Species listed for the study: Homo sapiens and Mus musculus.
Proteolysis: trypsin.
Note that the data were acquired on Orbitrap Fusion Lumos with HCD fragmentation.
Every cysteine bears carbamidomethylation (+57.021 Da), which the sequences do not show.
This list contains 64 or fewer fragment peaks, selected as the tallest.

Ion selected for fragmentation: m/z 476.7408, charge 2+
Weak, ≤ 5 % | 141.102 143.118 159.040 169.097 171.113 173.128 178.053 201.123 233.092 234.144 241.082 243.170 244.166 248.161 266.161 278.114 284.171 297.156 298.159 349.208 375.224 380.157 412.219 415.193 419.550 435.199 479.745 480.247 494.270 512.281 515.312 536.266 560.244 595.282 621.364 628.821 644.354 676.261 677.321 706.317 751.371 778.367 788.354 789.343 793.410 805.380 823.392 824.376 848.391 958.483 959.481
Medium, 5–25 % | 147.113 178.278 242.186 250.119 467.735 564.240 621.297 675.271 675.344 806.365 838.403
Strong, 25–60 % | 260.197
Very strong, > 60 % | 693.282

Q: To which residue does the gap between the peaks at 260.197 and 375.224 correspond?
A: The gap comes to 115.027. The residue that fits is aspartate (D), residue mass 115.027.

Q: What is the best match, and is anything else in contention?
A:
1. EERYDLK, 0.99

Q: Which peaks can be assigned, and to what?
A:
- 147.113: y1
- 241.082: b2-H2O
- 242.186: y2-H2O
- 243.170: y2-NH3
- 260.197: y2
- 375.224: y3
- 412.219: y6²⁺
- 415.193: b3
- 435.199: int(RYD)
- 467.735: parent-H2O²⁺
- 560.244: b4-H2O
- 564.240: int(ERYD)
- 675.271: b5-H2O
- 676.261: b5-NH3
- 693.282: b5
- 778.367: a6
- 788.354: b6-H2O
- 789.343: b6-NH3
- 806.365: b6

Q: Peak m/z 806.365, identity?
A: m/z 806.365 is assigned as b6, that is, the first 6 residues (EERYDL), charge 1+.

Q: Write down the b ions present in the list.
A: b3, b5 and b6.

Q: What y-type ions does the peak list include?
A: y1, y2, y3 and y6.

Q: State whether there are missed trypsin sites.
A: 1 left uncut: after R3.